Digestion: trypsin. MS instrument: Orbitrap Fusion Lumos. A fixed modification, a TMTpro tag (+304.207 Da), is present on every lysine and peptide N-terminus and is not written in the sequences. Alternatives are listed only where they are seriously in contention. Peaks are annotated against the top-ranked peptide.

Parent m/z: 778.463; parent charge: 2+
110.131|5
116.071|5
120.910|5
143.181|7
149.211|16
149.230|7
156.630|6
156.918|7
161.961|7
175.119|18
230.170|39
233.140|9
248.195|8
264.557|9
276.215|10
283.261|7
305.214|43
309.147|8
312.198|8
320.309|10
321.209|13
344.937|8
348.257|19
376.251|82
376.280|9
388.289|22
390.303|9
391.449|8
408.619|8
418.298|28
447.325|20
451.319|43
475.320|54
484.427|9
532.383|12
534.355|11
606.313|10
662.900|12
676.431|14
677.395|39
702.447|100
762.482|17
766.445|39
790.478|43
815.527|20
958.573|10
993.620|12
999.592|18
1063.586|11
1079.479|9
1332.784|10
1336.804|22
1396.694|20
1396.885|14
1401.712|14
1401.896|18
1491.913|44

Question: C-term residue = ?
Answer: K, that is, lysine.

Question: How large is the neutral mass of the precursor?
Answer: Take the m/z, subtract 1.00728, multiply what remains by 2, and you get 1554.911 Da.

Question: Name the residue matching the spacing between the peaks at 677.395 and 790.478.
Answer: That is a gap of 113.083, so it matches leucine or isoleucine (L/I) (residue mass 113.084).

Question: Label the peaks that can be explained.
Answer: tag ion (305.214); a1 (348.257); b1 (376.251); a2 (447.325); y1 (451.319); b2 (475.320); y2-CH4SO (534.355); b3 (677.395); y4-CH4SO (702.447); a4 (762.482); y4 (766.445); b4 (790.478); y5-CH4SO (815.527); b6 (958.573)

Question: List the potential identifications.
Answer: AVW[Oxidation]LPAM[Oxidation]K
How sure: highly likely

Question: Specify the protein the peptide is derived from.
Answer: AP-1 complex subunit beta-1 (Ap1b1, O35643), residues 718 to 725.

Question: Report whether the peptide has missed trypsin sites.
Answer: None were missed.

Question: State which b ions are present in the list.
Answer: b1, b2, b3, b4 and b6.

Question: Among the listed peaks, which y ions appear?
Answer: y1 and y4.